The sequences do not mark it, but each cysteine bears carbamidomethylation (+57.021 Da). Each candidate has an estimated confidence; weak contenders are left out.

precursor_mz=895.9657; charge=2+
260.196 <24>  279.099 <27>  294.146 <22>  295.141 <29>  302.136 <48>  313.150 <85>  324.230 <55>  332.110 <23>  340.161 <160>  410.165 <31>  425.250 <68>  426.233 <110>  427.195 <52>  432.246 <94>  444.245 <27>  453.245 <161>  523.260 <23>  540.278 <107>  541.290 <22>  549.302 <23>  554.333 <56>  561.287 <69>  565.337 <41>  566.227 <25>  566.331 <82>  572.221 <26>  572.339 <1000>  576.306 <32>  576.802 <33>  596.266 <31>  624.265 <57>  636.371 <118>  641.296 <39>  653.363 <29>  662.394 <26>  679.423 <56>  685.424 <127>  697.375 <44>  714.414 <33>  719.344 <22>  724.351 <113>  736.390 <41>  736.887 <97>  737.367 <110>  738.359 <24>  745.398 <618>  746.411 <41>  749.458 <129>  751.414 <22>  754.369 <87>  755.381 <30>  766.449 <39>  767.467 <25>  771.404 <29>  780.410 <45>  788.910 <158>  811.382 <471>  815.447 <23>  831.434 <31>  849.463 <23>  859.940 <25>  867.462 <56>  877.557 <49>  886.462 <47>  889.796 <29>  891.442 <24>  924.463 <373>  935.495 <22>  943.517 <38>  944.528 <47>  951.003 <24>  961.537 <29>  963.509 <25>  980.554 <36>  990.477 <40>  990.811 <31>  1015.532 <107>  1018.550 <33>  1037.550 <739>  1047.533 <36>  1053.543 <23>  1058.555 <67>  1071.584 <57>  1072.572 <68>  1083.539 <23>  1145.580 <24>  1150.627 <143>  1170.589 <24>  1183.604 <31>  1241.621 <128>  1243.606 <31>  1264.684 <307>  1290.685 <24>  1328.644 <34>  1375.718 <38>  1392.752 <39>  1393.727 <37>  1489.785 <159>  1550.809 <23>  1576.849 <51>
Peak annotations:
* 295.141 = int(SPQ-H2O)
* 302.136 = b3+
* 313.150 = int(SPQ)
* 340.161 = int(PQN)
* 427.195 = int(SPQN)
* 432.246 = y4+
* 453.245 = int(PQNI)
* 561.287 = y5+
* 566.331 = int(PQNIL)
* 624.265 = b6-NH3+
* 641.296 = b6+
* 724.351 = y6+
* 736.390 = y13-H2O++
* 736.887 = y13-NH3++
* 745.398 = y13++
* 754.369 = b7+
* 780.410 = y14-NH3++
* 788.910 = y14++
* 811.382 = y7+
* 849.463 = b8-H2O+
* 867.462 = b8+
* 924.463 = y8+
* 963.509 = b9-NH3+
* 980.554 = b9+
* 1037.550 = y9+
* 1150.627 = y10+
* 1264.684 = y11+
* 1375.718 = y12-NH3+
* 1392.752 = y12+
* 1489.785 = y13+
* 1576.849 = y14+
Top hit: DVSPQNILISYEGEVK - 99%
PTMs: none
Monoisotopic mass: 1789.9098 Da
Precursor error: +3.9 ppm
Intensity explained: 53%
Precursor neutral mass: 1789.917 Da
Residues whose order the peaks leave open: D1-V2, G13-K16

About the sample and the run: Source species: Myxococcus xanthus. Sample details: material: cells; treatment: biotin 100 µM and cephalexin 35 µg/ml; time: 4 h; medium: 1% CTT liquid medium; extract: streptavidin enrichment of biotinylated proteins, on-bead tryptic digest. Proteins were proteolysed with trypsin. Fragmentation by HCD; spectra measured on Orbitrap Exploris 480.